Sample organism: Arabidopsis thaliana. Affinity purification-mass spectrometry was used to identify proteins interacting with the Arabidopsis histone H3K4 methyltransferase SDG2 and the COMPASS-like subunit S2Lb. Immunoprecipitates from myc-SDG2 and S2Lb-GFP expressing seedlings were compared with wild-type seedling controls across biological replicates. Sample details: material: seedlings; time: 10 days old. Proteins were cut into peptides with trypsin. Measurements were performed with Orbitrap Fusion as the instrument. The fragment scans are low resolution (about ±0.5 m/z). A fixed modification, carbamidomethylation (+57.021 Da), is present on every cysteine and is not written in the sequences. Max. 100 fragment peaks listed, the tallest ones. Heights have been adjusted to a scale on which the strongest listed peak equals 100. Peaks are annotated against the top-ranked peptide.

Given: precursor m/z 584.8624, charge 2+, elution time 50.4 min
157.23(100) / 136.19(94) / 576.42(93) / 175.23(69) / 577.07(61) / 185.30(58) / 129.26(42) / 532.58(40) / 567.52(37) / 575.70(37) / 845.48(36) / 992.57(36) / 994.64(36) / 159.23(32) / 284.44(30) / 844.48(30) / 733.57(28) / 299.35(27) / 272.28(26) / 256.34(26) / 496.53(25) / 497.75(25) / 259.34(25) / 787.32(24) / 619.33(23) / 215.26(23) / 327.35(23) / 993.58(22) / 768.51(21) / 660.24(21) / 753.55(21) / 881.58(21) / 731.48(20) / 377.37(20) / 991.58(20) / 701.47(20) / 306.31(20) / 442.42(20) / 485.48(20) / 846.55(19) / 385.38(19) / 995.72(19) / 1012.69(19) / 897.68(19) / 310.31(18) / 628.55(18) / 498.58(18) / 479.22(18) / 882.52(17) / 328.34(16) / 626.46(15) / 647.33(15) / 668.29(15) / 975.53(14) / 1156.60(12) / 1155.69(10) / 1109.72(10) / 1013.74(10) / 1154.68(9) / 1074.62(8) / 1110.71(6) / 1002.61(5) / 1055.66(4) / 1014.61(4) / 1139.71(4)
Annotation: a1 = 129.26 | y1-H2O = 157.23 | y1 = 175.23 | b2 = 272.28 | b3 = 385.38 | b4 = 442.42 | precursor-H2O^2 = 575.70 | b6 = 626.46 | b8 = 768.51 | b9 = 881.58 | y9 = 897.68 | b10 = 994.64 | b10+i = 995.72 | y10 = 1012.69 | y10+i = 1013.74
Ranked matches: {"RDIGLAAAILR": "99%"}
Mods: none
Formula: C51H93N17O14
Monoisotopic mass: 1167.7088 Da
Error: +1.2 ppm
Bond coverage: 8 of 10
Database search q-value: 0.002
Measured neutral mass: 1167.710 Da